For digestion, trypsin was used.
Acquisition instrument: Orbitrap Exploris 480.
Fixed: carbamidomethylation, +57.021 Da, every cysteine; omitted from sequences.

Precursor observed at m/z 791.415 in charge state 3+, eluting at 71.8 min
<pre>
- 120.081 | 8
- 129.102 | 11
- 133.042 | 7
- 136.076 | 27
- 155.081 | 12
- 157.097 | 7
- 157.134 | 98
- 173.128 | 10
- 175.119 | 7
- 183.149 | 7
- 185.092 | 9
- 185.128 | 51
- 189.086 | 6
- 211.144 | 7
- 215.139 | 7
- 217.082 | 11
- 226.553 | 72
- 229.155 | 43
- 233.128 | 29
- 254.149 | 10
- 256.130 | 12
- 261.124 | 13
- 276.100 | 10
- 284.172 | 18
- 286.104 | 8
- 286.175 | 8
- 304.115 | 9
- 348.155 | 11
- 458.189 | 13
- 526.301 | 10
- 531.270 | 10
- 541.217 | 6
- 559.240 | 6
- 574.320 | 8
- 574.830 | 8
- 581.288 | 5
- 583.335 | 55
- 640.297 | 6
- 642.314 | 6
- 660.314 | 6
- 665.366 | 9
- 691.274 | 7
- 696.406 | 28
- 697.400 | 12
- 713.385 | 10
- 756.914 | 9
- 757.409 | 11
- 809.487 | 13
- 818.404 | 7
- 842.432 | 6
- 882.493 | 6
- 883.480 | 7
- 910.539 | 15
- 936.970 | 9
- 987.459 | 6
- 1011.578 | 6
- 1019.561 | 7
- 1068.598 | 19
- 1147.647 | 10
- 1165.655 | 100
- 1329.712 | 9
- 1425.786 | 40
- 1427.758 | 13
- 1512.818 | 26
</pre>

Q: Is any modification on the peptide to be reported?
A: None.

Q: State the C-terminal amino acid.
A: Lysine (K)

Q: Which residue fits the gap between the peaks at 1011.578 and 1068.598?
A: The interval measures 57.020 and matches glycine (G), residue mass 57.021.

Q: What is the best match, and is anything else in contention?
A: AITDSTATVSPYPGTTIGLIEHK
Reliability: very high

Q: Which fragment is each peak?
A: [(129.102, "y1-H2O"), (136.076, "imm. Y"), (155.081, "PG internal"), (157.097, "SP-CO internal"), (157.134, "a2"), (185.092, "SP internal"), (185.128, "b2"), (189.086, "ST internal"), (215.139, "IT internal"), (217.082, "TD internal"), (233.128, "PY-CO internal"), (256.130, "PGT internal"), (261.124, "PY internal"), (284.172, "y2"), (286.104, "TDS-H2O internal"), (286.175, "b3"), (304.115, "TDS internal"), (348.155, "SPY internal"), (526.301, "y4"), (574.320, "y11-H2O++"), (574.830, "y11-NH3++"), (583.335, "y11++"), (642.314, "b7-H2O"), (660.314, "b7"), (696.406, "y6"), (713.385, "y13++"), (756.914, "y14++"), (757.409, "y14++ isotope"), (809.487, "y7"), (842.432, "b9-H2O"), (883.480, "y17-H2O++"), (910.539, "y8"), (1011.578, "y9"), (1068.598, "y10"), (1147.647, "y11-H2O"), (1165.655, "y11"), (1425.786, "y13"), (1512.818, "y14")]